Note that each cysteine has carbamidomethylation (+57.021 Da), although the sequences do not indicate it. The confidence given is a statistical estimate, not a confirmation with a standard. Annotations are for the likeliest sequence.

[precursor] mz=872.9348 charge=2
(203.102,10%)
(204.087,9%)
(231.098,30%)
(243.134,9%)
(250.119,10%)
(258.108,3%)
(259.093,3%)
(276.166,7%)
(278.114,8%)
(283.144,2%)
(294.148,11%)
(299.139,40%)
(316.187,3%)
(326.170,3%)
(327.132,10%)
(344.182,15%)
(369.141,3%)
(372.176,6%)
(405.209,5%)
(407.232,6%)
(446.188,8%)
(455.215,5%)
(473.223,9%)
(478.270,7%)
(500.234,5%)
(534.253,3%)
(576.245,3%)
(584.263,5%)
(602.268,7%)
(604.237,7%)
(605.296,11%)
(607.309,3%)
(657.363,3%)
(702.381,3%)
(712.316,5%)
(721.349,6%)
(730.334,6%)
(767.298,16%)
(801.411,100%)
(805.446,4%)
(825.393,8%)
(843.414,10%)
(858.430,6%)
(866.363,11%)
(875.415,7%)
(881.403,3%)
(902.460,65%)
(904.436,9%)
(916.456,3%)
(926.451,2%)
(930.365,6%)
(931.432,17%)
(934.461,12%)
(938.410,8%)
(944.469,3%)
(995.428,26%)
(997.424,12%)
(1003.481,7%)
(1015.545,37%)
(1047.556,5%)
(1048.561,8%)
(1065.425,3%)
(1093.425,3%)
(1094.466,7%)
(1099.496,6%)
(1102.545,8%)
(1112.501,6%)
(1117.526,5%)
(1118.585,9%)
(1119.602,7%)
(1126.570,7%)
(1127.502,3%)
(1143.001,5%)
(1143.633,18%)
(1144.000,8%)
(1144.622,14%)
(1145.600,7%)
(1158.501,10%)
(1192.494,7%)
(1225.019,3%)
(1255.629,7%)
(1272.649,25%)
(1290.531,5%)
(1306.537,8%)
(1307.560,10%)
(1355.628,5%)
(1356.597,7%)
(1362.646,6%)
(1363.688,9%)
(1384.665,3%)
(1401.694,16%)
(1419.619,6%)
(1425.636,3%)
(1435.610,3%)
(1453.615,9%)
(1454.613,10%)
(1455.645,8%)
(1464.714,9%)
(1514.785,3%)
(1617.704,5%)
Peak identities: 801.411 = y7; 902.460 = y8; 1015.545 = y9; 231.098 = b2; 1272.649 = y11; 1401.694 = y12; 344.182 = b3; 605.296 = y5; 203.102 = a2; 843.414 = b7; 473.223 = b4; 243.134 = internal LE; 825.393 = b7-H2O; 276.166 = y2; 1255.629 = y11-NH3; 602.268 = b5; 1126.570 = y10-NH3; 730.334 = b6; 372.176 = internal LEE; 712.316 = b6-H2O; 500.234 = internal LEEQ; 584.263 = b5-H2O; 405.209 = y3; 455.215 = b4-H2O; 326.170 = b3-H2O; 258.108 = internal EQ; 534.253 = y4; 944.469 = b8; 1384.665 = y12-NH3; 316.187 = a3; 259.093 = internal EE; 1514.785 = y13; 926.451 = b8-H2O
Candidates, best first:
* SE(+14.02)LEEQLTPVAEETR (confidence 0.90)
Modifications: methylation on E2
Molecular formula: C73H121N19O30
Theoretical neutral mass: 1743.8527 Da
Bonds covered: 11 of 14
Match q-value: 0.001
Protein: Apolipoprotein E (APOE, P02649)
Location: 94-108
Organism: Homo sapiens
Measured neutral mass: 1743.855 Da
Residues whose order the peaks leave open: S1-E2, P9-V10, T14-R15

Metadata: Derived from Homo sapiens. Experimental condition: health: colorectal cancer. Proteins were cut into peptides with trypsin. Spectra from Q Exactive, fragmentation method HCD.